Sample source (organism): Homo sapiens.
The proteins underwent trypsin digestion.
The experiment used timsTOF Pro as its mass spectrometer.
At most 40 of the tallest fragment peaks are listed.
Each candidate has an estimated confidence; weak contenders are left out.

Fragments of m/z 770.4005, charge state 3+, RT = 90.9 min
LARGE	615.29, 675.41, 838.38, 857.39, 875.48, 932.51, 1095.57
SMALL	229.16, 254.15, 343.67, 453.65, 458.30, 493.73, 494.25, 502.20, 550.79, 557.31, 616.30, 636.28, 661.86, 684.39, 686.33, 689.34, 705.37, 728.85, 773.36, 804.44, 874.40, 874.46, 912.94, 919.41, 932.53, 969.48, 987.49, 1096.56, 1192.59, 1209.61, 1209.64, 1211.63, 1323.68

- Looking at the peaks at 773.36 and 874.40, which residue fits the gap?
  The spacing of 101.04 matches threonine (T), whose residue mass is 101.05.

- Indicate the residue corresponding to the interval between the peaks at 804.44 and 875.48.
  Observed 71.04, residue mass 71.04, matched to alanine (A).

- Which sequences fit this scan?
  * NQMQIASTLLNYGAETNIVTK (0.99)

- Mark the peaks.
  * 502.20 = b4
* 615.29 = b5
* 661.86 = y12^2+
* 675.41 = y6
* 686.33 = b6
* 773.36 = b7
* 804.44 = y7
* 857.39 = b8-NH3
* 874.40 = b8
* 875.48 = y8
* 932.51 = y9
* 969.48 = b9-H2O
* 987.49 = b9
* 1095.57 = y10
* 1192.59 = y11-NH3
* 1209.61 = y11